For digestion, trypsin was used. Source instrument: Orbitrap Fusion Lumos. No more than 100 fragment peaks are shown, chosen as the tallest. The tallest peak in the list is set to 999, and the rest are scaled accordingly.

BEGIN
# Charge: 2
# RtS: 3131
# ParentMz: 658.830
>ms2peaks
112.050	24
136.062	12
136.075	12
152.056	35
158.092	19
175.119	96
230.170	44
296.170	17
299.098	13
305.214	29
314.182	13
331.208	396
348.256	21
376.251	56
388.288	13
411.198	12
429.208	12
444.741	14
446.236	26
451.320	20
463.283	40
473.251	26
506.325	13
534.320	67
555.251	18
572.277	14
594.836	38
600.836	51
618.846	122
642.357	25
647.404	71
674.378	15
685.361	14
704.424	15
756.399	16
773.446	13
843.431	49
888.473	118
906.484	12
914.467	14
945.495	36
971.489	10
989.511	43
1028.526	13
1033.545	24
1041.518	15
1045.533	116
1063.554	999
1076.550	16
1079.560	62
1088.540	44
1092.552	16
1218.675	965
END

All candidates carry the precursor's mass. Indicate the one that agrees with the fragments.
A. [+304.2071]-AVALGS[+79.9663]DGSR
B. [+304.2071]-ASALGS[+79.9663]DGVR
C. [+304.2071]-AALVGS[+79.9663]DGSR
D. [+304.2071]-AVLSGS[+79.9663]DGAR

[+304.2071]-ASALGS[+79.9663]DGVR, option B. The number of matched b and y ions is 2 for A, 8 for B, 2 for C and 2 for D.

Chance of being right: 99%
What each peak is: 175.12 (y(1) +R) | 331.21 (y(3) +GV) | 446.24 (y(4) +D) | 376.25 (b(1) +[+304.2071]-A) | 463.28 (b(2) +S) | 534.32 (b(3) +A) | 647.40 (b(4) +L) | 704.42 (b(5) +G) | 158.09 (y(1)-NH3) | 314.18 (y(3)-NH3) | 429.21 (y(4)-NH3) | 572.28 (y(6)-H3PO4) | 685.36 (y(7)-H3PO4) | 756.40 (y(8)-H3PO4) | 843.43 (y(9)-H3PO4) | 773.45 (b(6)-H3PO4) | 888.47 (b(7)-H3PO4) | 945.50 (b(8)-H3PO4) | 348.26 (a(1)) | 506.33 (a(3)) | 305.21 (intact tag)